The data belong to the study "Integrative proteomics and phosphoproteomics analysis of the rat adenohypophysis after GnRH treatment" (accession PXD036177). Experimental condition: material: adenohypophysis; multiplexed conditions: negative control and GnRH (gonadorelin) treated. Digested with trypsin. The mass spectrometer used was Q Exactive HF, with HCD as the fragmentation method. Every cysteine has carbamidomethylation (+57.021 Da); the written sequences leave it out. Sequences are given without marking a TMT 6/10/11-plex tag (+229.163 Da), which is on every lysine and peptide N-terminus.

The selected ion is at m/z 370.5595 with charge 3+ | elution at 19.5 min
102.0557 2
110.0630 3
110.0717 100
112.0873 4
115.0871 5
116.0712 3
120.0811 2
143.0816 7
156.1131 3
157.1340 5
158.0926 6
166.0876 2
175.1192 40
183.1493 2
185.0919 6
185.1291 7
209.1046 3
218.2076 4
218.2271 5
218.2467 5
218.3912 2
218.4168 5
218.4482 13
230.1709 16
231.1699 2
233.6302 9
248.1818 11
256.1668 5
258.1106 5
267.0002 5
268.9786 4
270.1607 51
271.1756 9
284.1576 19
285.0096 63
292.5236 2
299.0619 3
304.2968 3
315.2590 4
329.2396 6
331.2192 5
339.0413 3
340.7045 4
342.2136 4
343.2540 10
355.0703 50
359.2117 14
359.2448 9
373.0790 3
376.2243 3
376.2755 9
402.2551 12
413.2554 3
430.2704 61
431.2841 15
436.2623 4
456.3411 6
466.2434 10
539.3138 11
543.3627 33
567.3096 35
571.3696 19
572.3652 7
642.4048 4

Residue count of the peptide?
Residues: 8.

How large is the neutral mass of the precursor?
1108.657 Da, calculated as (m/z − 1.00728) × 3.

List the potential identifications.
1. EAHLAALR (90%)

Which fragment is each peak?
y1 = 175.1192; y3 = 359.2448; y4 = 430.2704; y5 = 543.3627; b1 = 359.2117; b3 = 567.3096; b3(2+) = 284.1576; b4(2+) = 340.7045; b5(2+) = 376.2243; y1-NH3 = 158.0926; y2-NH3 = 271.1756; y3-NH3 = 342.2136; y4-NH3 = 413.2554; a1 = 331.2192; a2 = 402.2551; a3 = 539.3138; internal AA-CO = 115.0871; internal AA = 143.0816; internal LA-CO = 157.1340; internal LA = 185.1291; internal AH = 209.1046; internal LAA = 256.1668; immonium E = 102.0557; immonium H = 110.0717; immonium R-NH3 = 112.0873; intact tag = 230.1709

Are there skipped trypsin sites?
No missed sites.

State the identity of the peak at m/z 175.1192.
It is y1 at m/z 175.1192: the last residue (R), charge 1+.

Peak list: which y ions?
y1, y3, y4 and y5.

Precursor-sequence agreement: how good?
With a calculated m/z of 370.5591, the error comes to +1.0 ppm.